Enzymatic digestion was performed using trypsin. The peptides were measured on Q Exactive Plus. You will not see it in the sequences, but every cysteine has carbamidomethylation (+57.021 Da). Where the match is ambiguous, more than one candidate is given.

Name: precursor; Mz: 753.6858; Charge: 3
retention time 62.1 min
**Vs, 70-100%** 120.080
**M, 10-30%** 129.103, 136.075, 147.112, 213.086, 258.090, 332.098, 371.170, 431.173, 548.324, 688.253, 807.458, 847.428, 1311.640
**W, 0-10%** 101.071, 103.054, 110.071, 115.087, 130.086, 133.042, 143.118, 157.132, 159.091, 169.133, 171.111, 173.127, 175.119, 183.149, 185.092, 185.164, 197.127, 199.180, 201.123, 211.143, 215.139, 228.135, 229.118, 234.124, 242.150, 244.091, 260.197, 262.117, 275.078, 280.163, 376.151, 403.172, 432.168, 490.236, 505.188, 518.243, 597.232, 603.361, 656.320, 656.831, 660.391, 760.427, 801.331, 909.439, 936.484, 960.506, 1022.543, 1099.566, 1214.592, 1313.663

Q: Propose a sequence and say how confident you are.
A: CNGVPCIFPDYEFGTEILK
Confidence: near certain, 99%

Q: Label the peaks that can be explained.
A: F immonium (120.080), y1-H2O (129.103), y1-NH3 (130.086), a1 (133.042), Y immonium (136.075), y1 (147.112), int. VP-CO (169.133), int. PD-CO (185.092), int. VP (197.127), int. PD (213.086), int. PC (258.090), y2 (260.197), b2 (275.078), b3 (332.098), int. PCI (371.170), int. PDY (376.151), a4 (403.172), b4 (431.173), int. PDYE (505.188), int. PCIF (518.243), y5 (603.361), y11++ (656.320), y6 (660.391), b6 (688.253), b7 (801.331), y7 (807.458), y9 (1099.566), y10 (1214.592), y11 (1311.640)

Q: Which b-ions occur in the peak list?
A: b2, b3, b4, b6 and b7.

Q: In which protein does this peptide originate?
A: Subtilisin-like protease SBT3.13 (SBT3.13, Q8GUK4), residues 455 to 473 (not unique: other genes encoding it, 2).

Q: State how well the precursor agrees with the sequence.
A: Error in ppm: -1.4 (calculated m/z 753.6869).

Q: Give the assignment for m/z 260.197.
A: m/z 260.197 is labelled y2, which refers to the last 2 residues (LK), charge 1+.